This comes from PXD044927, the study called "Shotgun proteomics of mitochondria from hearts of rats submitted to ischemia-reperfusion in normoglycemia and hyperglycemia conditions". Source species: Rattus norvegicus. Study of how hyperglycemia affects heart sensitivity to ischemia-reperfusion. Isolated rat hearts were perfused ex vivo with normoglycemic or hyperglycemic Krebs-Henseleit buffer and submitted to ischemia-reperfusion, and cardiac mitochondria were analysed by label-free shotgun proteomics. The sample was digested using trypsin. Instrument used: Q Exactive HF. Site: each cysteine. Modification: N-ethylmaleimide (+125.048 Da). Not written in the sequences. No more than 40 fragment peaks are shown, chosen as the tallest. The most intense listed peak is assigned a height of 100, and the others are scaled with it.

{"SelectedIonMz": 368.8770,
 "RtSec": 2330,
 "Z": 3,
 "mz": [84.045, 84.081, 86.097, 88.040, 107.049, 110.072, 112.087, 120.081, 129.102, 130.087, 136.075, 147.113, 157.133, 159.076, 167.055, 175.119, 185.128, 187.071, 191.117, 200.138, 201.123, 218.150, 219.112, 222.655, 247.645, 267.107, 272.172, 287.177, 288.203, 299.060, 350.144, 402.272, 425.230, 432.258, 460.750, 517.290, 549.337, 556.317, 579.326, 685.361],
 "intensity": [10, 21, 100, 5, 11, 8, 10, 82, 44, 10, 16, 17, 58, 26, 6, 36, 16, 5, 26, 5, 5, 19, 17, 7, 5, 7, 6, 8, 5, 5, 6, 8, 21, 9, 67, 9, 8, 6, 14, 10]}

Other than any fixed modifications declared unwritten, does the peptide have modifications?
No, none.

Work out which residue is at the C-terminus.
Arginine, R.

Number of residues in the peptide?
Residue count: 9.

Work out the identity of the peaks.
Imm-L/I	86.097
Imm-F	120.081
y7++	460.750
a2	157.133
y1	175.119
internal AF-CO	191.117
y6++	425.230
internal AF	219.112
b2	185.128
y5-NH3	685.361
Imm-E-H2O	84.045
Imm-R-NH3	112.087
y8++	517.290
y4++	287.177
y3++	222.655
y4-NH3	556.317

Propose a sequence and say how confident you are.
ALAFEELRR 99%

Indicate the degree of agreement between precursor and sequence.
m/z (calc) = 368.8769; error = +0.4 ppm.

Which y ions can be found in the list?
y1, y3, y4, y6, y7 and y8.

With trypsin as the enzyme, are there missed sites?
1 left uncut: after R8.

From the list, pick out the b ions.
b2.